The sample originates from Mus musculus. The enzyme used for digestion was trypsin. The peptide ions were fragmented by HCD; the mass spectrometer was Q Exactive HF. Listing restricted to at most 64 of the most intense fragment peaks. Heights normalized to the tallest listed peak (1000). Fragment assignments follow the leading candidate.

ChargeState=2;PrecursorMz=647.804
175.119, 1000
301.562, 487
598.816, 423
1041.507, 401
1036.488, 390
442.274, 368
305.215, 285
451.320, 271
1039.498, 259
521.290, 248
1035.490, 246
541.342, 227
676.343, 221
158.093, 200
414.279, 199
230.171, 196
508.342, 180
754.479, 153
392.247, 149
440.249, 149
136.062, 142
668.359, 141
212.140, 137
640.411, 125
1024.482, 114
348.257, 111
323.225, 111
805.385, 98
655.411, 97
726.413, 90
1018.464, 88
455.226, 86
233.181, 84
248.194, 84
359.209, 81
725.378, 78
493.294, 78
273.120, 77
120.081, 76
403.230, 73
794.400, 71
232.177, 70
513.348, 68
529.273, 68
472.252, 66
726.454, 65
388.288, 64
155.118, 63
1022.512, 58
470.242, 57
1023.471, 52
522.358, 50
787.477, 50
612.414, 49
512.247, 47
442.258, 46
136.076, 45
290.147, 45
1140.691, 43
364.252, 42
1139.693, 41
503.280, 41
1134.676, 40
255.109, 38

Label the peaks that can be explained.
175.12 y1, 598.82 precursor-98^2+, 305.22 tag ion, 521.29 b2, 676.34 y6-98, 158.09 y1-17, 392.25 b1, 668.36 b3, 805.39 y7-98, 725.38 b4, 493.29 a2, 273.12 y2-17, 120.08 imm(F), 403.23 y3, 794.40 b5-98, 529.27 y5-98, 472.25 y4-98, 1022.51 b7-98, 290.15 y2, 364.25 a1, 503.28 b2-18

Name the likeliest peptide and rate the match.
{"(tmtpro)-SEFGS(ph)LDR": "99%"}

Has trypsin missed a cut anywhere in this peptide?
No missed sites.

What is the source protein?
Transport and Golgi organization protein 1 homolog (Mia3, Q8BI84), residues 1729 to 1736.